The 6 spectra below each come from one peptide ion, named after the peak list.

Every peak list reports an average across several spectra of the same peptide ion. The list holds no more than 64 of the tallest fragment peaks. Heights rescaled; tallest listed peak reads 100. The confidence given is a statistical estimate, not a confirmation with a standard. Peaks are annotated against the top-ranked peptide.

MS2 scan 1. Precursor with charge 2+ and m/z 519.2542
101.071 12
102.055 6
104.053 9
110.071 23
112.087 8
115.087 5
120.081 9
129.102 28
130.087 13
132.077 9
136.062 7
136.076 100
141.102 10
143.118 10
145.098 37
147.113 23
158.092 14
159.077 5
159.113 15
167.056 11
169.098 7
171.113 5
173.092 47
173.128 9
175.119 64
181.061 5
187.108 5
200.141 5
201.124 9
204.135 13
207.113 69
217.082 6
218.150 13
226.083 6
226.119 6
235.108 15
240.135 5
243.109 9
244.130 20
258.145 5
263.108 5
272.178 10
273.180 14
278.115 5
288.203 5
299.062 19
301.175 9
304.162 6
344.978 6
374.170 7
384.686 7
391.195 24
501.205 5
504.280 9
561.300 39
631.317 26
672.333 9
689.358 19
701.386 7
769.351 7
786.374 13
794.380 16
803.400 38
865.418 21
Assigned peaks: y1 (175.119), y6 (631.317), y7 (794.380), y8 (865.418), b2 (173.092), b3 (244.130), y1-NH3 (158.092), y5-NH3 (501.205), b3-H2O (226.119), a2 (145.098), imm. R-NH3 (112.087), imm. Y (136.076)
Best match: TAAYIGNGDR, 0.90
Mods: none
Calculated mass: 1036.4938 Da
Share of listed intensity explained: 36%
Source protein: Outer membrane porin C (ompC, P06996)

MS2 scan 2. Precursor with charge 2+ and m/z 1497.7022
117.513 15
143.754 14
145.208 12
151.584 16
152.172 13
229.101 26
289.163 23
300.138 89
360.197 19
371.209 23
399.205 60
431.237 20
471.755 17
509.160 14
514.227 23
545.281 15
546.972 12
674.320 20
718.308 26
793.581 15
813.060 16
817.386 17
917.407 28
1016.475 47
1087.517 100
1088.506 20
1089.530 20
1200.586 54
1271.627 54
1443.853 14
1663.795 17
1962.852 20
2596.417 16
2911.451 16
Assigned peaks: y3 (289.163), y4 (360.197), y5 (431.237), y6 (545.281), y7 (674.320), y9 (917.407), y10 (1016.475), y11 (1087.517), y12 (1200.586), y13 (1271.627), y20++ (1089.530), b7 (718.308), b8 (817.386), int(PM) (229.101), int(PMA) (300.138), int(PMAV) (399.205), y11 iso1 (1088.506)
Best match: TTTDPMAVVDWIN[+0.9840]MFALAVNEENAAGGR, 0.90
Mods: deamidation on N13
Calculated mass: 2993.3899 Da
Share of listed intensity explained: 70%
Source protein: L-serine dehydratase 2 (sdaB, P30744)

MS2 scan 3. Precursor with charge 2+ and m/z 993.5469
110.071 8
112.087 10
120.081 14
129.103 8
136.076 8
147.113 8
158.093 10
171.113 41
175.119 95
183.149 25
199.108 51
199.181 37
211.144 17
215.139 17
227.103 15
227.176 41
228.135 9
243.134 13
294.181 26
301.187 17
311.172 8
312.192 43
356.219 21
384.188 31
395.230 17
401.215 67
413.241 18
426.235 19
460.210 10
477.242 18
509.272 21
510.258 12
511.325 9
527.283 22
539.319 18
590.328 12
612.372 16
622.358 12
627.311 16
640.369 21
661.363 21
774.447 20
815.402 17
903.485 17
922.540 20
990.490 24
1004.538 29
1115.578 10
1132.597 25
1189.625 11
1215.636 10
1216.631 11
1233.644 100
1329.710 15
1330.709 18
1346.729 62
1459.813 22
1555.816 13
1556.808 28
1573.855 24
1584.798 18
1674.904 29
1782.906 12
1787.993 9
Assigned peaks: y1 (175.119), y4 (477.242), y5 (590.328), y6 (661.363), y7 (774.447), y8 (903.485), y9 (1004.538), y10 (1132.597), y11 (1233.644), y12 (1346.729), y13 (1459.813), y14 (1573.855), y15 (1674.904), y16 (1787.993), b2 (199.108), b3 (312.192), b4 (413.241), b5 (527.283), b6 (640.369), y1-NH3 (158.093), y10-NH3 (1115.578), y11-H2O (1215.636), y12-NH3 (1329.710), b3-H2O (294.181), b4-H2O (395.230), b5-H2O (509.272), b5-NH3 (510.258), b6-H2O (622.358), a2 (171.113), a6 (612.372), int(PI-CO) (183.149), int(LI-CO) (199.181), int(PI) (211.144), int(IT) (215.139), int(LI) (227.176), int(NL) (228.135), int(EI) (243.134), int(PITN) (426.235), int(TQTE) (460.210), int(PITNL) (539.319), imm. R-NH3 (112.087), y11-H2O iso1 (1216.631), y12-NH3 iso1 (1330.709)
Best match: TPITNLITQTEIALSQSR, 0.99
Mods: none
Calculated mass: 1985.0793 Da
Share of listed intensity explained: 74%
Source protein: Sensor histidine kinase CusS (cusS, P77485)

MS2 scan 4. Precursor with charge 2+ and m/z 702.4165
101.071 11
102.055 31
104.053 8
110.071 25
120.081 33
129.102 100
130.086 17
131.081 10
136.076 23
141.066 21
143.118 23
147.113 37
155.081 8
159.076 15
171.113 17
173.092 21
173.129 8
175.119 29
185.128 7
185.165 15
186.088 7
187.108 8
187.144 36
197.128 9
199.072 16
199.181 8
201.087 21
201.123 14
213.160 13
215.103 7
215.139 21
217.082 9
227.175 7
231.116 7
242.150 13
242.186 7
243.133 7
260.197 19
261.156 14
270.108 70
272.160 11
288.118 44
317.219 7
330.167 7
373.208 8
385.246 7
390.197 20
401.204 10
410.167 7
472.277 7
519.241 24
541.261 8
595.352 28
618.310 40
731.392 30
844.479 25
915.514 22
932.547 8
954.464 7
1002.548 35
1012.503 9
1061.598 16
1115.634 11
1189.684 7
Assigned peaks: y1 (147.113), y2 (260.197), y8 (932.547), y9 (1061.598), y10 (1189.684), y10++ (595.352), b2 (215.139), b4 (472.277), y1-H2O (129.102), y1-NH3 (130.086), y2-H2O (242.186), b2-H2O (197.128), a2 (187.144), imm. Q (101.071), imm. E (102.055), imm. F (120.081)
Best match: TLKEQNIFAVLK, 0.90
Mods: none
Calculated mass: 1402.8184 Da
Share of listed intensity explained: 33%
Source protein: Kdo(2)-lipid A phosphoethanolamine 7''-transferase (eptB, P37661)

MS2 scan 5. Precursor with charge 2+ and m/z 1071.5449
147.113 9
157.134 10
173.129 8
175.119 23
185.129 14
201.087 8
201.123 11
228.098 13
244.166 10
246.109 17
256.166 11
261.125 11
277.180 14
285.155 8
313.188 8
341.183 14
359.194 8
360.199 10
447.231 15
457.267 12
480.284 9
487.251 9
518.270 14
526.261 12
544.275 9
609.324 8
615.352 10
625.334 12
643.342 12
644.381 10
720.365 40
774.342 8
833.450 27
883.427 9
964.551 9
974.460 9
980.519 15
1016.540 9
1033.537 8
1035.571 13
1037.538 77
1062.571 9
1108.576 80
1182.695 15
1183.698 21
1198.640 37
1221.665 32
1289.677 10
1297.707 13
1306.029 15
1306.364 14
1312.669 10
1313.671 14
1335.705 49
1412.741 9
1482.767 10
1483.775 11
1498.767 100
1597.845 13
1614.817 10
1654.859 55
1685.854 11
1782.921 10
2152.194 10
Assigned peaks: y1 (175.119), y3 (360.199), y4 (447.231), y5 (518.270), y7 (720.365), y8 (833.450), y9 (980.519), y10 (1037.538), y11 (1108.576), y12 (1221.665), b3 (246.109), b4 (359.194), b5 (487.251), b6 (544.275), b7 (643.342), b3-H2O (228.098), b4-H2O (341.183), b6-H2O (526.261), b7-H2O (625.334), a7 (615.352), int(LA-CO) (157.134), int(SL-CO) (173.129), int(LA) (185.129), int(SL) (201.123), int(QGV) (285.155)
Best match: TGSLQGVYN[+0.9840]LAGFITTASGQR, 0.98
Mods: deamidation on N9
Calculated mass: 2141.0753 Da
Share of listed intensity explained: 45%
Source protein: D-alanyl-D-alanine carboxypeptidase DacB (dacB, P24228)

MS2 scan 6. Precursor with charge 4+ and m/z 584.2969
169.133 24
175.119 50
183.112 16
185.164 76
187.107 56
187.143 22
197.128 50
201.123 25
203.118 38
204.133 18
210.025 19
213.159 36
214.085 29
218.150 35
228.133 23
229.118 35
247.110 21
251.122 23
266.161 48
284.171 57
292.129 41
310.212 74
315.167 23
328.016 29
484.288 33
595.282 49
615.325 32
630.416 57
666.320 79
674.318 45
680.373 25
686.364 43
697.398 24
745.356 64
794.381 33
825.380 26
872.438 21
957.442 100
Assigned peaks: y2 (284.171), y4 (484.288), y5 (615.325), y6 (686.364), y7 (872.438), b2 (187.107), b3 (315.167), y2-H2O (266.161)
Best match: SVQPSRLPEHETTWAMTVHK, 0.90
Mods: none
Calculated mass: 2333.1586 Da
Share of listed intensity explained: 21%
Source protein: RecBCD enzyme subunit RecD (recD, P04993)

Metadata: The sample analysed here came from Escherichia coli. Peptides were fragmented with HCD.